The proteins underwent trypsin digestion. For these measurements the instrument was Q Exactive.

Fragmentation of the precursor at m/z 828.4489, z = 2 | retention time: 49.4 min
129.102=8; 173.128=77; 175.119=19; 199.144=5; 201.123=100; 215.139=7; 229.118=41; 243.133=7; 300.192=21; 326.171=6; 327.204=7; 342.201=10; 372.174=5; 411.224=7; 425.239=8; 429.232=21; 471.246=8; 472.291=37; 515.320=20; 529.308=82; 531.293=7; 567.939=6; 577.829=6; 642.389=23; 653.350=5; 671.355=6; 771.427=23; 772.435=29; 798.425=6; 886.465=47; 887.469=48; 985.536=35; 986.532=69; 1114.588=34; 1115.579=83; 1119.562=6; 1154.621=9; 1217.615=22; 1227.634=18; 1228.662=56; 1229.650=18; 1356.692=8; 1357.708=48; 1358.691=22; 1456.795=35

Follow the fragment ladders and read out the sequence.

Neutral precursor mass: 1654.883 Da, from m/z 828.4489 at charge 2+.

y series read C-terminus first; origin at water plus a proton (19.018):
y1 175.119: +156.101 = R
y ion 472.291: +297.172 = a stretch that the mass alone does not identify
y ion 529.308: +57.017 = G
y ion 642.389: +113.081 = L/I
y ion 771.427: +129.038 = E
y ion 886.465: +115.038 = D
y ion 985.536: +99.071 = V
y ion 1114.588: +129.052 = E
Interval from the last y ion to the full peptide (MH+): 541.30 = a stretch that the mass alone does not identify

Stepping through the b ions from the N-terminus, beginning from a proton (1.007):
b2 201.123: +200.116 = a gap that may be L/I + S, or T + V (this step gives no order)
b3 300.192: +99.069 = V
b4 429.232: +129.040 = E
b6 671.355: +242.123 = a gap that may be E + L/I, or K + N (this step gives no order)

Given the precursor mass, the b ion at 429.232 and the y ion at 1114.588 break bonds that are 113.08 apart: L/I

What the steps support is [gap 200.116]VELEVDELG[gap 297.172]R; they leave the rest open. Mass does not tell L from I, so L stands for either.

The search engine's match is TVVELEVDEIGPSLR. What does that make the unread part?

TV accounts for the 200.116 gap (calc. 200.116).
PSL accounts for the 297.172 gap (calc. 297.169).
The peptide's calculated mass is 1654.878 Da.

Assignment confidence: 99%
Interpreted peaks: {"y1": 175.12, "y4": 472.29, "y5": 529.31, "y6": 642.39, "y7": 771.43, "y8": 886.47, "y9": 985.54, "y10": 1114.59, "y11": 1227.63, "y12": 1356.69, "b2": 201.12, "b3": 300.19, "b4": 429.23, "b6": 671.36, "b4-H2O": 411.22, "b6-H2O": 653.35, "a2": 173.13, "int(VV)": 199.14, "int(EL-CO)": 215.14, "int(VE)": 229.12, "int(EL)": 243.13, "int(VEL)": 342.20, "int(ELE)": 372.17, "int(VELE)": 471.25, "y8 iso1": 887.47}